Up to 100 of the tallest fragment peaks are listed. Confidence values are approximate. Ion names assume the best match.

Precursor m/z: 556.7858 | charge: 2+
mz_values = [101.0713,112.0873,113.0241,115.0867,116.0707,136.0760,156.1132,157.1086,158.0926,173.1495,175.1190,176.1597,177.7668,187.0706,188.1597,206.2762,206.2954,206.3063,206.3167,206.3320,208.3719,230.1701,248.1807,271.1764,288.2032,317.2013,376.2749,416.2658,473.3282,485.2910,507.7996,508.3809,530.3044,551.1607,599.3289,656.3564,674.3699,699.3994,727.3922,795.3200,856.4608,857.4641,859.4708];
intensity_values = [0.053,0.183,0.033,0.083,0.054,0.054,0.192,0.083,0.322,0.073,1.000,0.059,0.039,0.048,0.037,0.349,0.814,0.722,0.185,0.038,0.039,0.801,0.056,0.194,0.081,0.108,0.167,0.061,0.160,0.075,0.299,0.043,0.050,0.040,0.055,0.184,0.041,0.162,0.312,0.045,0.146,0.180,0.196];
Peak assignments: 175.1190 y1 | 288.2032 y2 | 530.3044 y5 | 317.2013 b1 | 416.2658 b2 | 157.1086 y1-H2O | 158.0926 y1-NH3 | 271.1764 y2-NH3 | 485.2910 b3-H3PO4 | 599.3289 b4-H3PO4 | 656.3564 b5-H3PO4 | 727.3922 b6-H3PO4 | 507.7996 parent-H3PO4^2 | 112.0873 Imm-R-NH3 | 230.1701 intact tag
Leading candidate: (+229.16)-SVS(+79.97)NGALR (almost certain, 98%)
Modified residues: a TMT 6/10/11-plex tag on the N-terminus and phosphorylation on S3 | Chemical formula: C40[13C]4H79N13[15N]O17P | Theoretical neutral mass: 1111.5590 Da | Error: -1.7 ppm | Share of listed intensity explained: 48% | Cleavages seen: 5 of 7 | Source protein: Tyrosine-protein phosphatase non-receptor type 14 (PTPN14, Q15678) | Protein positions: 758-765 | Taxon: Homo sapiens | Order taken from the database: N4-A6

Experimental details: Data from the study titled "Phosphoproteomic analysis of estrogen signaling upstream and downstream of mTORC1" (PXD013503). Species sampled: Homo sapiens. Experimental condition: strain: MCF-7; material: cells; mixed conditions: estrogen; estrogen plus rapamycin. Mass spectrometer used: Q Exactive.